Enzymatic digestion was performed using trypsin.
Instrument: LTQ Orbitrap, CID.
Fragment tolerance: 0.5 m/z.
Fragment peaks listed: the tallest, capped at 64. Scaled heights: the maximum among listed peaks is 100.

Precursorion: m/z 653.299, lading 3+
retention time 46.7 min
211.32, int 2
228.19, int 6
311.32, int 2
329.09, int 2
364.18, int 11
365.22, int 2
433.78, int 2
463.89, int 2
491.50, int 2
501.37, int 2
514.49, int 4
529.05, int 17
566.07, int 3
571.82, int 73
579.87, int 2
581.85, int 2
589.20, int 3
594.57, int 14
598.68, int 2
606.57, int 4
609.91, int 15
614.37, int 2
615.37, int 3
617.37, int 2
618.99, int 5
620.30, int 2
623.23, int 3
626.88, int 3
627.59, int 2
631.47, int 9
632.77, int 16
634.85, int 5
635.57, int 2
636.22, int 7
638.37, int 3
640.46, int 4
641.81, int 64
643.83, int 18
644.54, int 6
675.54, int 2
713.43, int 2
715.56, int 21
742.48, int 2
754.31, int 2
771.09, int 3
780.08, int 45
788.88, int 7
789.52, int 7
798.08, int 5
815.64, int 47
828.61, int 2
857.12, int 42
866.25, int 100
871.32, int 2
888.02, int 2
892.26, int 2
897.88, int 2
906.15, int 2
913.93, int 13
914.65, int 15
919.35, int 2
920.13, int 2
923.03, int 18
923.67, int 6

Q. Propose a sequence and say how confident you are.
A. INTAEELC[Carbamidomethyl]TGRYADGC[Carbamidomethyl]K
Probability: 0.99

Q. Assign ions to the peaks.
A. y3 = 364.18; y8^2 = 463.89; y10^2 = 594.57; y12^2 = 715.56; y13^2 = 780.08; y14^2 = 815.64; y15^2 = 866.25; y16^2 = 923.03; b2 = 228.19; b5 = 529.05; b11^2 = 623.23; b14^2 = 798.08; y11-18^2 = 641.81; y15-18^2 = 857.12; y16-18^2 = 913.93; y3 iso1 = 365.22

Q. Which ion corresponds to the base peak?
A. That's y15^2 at m/z 866.25, in other words the last 15 residues (TAEELCTGRYADGCK), charge 2+.